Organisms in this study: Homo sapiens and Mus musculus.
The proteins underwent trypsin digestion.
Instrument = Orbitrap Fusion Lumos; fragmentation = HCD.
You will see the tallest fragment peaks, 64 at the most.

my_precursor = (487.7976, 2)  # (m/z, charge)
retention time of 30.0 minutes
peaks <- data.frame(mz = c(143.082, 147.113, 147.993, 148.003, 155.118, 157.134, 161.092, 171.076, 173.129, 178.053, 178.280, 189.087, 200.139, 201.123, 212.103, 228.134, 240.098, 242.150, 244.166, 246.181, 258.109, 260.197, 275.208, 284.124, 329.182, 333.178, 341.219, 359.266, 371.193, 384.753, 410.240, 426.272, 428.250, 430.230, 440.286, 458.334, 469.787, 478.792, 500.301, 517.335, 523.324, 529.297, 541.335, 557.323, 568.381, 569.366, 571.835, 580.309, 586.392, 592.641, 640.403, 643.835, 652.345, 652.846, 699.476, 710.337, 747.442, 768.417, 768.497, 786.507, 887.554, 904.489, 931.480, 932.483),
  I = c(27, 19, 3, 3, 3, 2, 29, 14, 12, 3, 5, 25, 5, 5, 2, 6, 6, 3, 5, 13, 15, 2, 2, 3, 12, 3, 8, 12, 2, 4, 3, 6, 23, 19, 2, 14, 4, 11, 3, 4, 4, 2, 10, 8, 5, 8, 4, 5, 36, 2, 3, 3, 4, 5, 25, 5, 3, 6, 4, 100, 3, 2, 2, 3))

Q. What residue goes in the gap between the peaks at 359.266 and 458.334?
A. The peaks are 99.068 apart, matching valine (V) with residue mass 99.068.

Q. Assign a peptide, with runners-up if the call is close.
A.
- STSIQVIVK (firm)

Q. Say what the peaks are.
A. 147.113 y1, 161.092 a2, 171.076 b2-H2O, 173.129 internal SI-CO, 189.087 b2, 200.139 internal QV-CO, 201.123 internal SI, 228.134 internal QV, 242.150 internal IQ, 246.181 y2, 258.109 b3-H2O, 329.182 internal SIQ, 341.219 internal IQV, 359.266 y3, 371.193 b4-H2O, 384.753 y7-H2O++, 428.250 internal SIQV, 430.230 internal TSIQ, 440.286 internal QVIV, 458.334 y4, 478.792 prec-H2O++, 569.366 y5-NH3, 586.392 y5, 699.476 y6, 768.497 y7-H2O, 786.507 y7, 887.554 y8

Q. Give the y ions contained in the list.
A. y1, y2, y3, y4, y5, y6, y7 and y8.

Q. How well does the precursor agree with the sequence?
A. By calculation the m/z is 487.7977, which means an error of -0.2 ppm.

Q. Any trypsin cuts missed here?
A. Zero missed sites.